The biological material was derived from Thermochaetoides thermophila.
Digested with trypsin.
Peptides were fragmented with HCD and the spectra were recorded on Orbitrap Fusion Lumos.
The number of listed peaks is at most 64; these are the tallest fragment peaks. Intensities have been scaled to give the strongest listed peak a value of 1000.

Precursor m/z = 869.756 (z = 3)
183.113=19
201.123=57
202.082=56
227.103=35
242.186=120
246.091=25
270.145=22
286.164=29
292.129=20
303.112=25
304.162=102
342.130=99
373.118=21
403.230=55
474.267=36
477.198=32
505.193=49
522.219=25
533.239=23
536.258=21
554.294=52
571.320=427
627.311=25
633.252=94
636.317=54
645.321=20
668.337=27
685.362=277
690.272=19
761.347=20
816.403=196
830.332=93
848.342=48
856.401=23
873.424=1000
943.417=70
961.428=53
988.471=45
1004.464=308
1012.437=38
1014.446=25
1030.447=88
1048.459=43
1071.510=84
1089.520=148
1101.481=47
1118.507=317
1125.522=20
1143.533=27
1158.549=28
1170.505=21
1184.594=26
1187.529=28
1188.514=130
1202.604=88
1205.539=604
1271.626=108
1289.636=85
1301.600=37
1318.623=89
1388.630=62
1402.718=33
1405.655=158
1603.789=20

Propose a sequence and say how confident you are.
LKPEDYQGGTISISNMGMNPAVER, 99%

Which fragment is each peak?
183.113: internal-IS-H2O
201.123: internal-IS
202.082: internal-SN
227.103: internal-PE
242.186: b2
246.091: internal-NM
286.164: y5^2
292.129: internal-YQ
303.112: internal-NMG
304.162: y2
342.130: internal-PED
403.230: y3
474.267: y4
505.193: internal-PEDY
536.258: b10-H2O^2
554.294: y5-NH3
571.320: y5
633.252: internal-PEDYQ
636.317: b12-H2O^2
645.321: b12^2
668.337: y6-NH3
685.362: y6
690.272: internal-PEDYQG
816.403: y7
856.401: y8-NH3
873.424: y8
988.471: b9
1004.464: y9
1071.510: b10-H2O
1089.520: b10
1101.481: y10-NH3
1118.507: y10
1184.594: b11-H2O
1187.529: y11-H2O
1188.514: y11-NH3
1202.604: b11
1205.539: y11
1271.626: b12-H2O
1289.636: b12
1301.600: y12-NH3
1318.623: y12
1388.630: y13-NH3
1402.718: b13
1405.655: y13
1603.789: b15

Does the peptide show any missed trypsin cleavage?
Missed sites: 0.

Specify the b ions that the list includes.
b2, b9, b10, b11, b12, b13 and b15.